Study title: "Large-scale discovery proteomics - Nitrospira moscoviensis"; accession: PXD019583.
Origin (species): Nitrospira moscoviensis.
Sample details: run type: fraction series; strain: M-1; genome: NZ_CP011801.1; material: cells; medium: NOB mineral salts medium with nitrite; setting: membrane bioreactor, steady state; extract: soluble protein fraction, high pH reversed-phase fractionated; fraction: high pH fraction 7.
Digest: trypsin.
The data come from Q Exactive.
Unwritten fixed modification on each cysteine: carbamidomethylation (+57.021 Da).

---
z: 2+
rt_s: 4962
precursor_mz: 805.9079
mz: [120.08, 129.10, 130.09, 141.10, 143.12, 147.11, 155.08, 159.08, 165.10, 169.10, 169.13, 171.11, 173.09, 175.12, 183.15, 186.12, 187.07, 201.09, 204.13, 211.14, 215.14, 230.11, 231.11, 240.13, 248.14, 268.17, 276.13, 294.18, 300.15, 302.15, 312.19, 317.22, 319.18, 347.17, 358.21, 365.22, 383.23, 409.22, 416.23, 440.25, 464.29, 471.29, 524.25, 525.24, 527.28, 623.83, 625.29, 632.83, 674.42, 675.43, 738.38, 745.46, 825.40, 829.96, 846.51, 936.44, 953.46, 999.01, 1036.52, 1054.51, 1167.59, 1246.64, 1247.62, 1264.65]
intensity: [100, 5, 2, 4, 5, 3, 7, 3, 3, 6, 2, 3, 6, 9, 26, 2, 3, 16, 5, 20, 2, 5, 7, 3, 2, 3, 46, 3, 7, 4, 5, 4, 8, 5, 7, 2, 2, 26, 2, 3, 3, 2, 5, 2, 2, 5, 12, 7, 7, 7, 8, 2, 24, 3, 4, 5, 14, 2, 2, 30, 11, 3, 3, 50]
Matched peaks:
  175.12 y1
  409.22 y3
  524.25 y4
  625.29 y5
  738.38 y6
  825.40 y7
  953.46 y8
  1054.51 y9
  1167.59 y10
  1264.65 y11
  632.83 y11 2+
  276.13 b3
  347.17 b4
  936.44 y8-NH3
  1246.64 y11-H2O
  1247.62 y11-NH3
  623.83 y11-H2O 2+
  248.14 a3
  319.18 a4
  141.10 internal AP-CO
  169.10 internal AP
  183.15 internal PL-CO
  211.14 internal PL
  215.14 internal LT
  230.11 internal TQ
  294.18 internal PLT-H2O
  312.19 internal PLT
  383.23 internal APLT
  440.25 internal PLTQ
  527.28 internal PLTQS
  120.08 imm F
Proposed sequence: AGFAPLTQSITDSFR
Certainty: 0.99
Precursor error: -5.4 ppm
Intensity explained: 77%
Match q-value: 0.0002
Protein: Outer membrane protein beta-barrel domain-containing protein (NITMOv2_0306, A0A0K2G798)
Position in protein: 50-64
Organism: Nitrospira moscoviensis